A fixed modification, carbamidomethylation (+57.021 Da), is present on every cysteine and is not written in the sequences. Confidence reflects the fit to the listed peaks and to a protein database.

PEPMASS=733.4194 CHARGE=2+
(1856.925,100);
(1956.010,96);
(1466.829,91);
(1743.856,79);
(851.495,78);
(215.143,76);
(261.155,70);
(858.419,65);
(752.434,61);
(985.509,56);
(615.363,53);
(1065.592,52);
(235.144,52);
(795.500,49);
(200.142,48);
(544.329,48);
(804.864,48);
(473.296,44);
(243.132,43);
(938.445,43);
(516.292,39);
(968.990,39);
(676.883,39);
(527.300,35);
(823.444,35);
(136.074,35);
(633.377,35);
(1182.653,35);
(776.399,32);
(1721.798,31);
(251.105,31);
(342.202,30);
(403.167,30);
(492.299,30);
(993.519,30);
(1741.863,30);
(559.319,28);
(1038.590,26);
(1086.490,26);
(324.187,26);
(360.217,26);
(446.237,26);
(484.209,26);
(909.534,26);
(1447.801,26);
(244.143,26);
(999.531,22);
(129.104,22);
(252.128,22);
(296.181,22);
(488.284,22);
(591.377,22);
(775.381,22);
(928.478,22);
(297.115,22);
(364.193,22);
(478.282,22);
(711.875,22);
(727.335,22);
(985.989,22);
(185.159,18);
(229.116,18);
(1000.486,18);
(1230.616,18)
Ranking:
* LSSLDVVHAALVNK [confident, 99%]
Molecular formula: C65H112N18O20; Calculated monoisotopic mass: 1464.8300 Da; Matched intensity: 25%; Bond coverage: 9 of 13; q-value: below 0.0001; Order taken from the database: S3-L4, D5-V7, N13-K14
Assigned peaks:
- 129.10: y1-H2O
- 261.16: y2
- 360.22: y3
- 473.30: y4
- 488.28: b10-H2O^2
- 527.30: y5-NH3
- 544.33: y5
- 615.36: y6
- 633.38: y12^2
- 676.88: y13^2
- 752.43: y7
- 851.50: b8
- 993.52: b10
- 1065.59: y10

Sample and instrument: Digested with trypsin.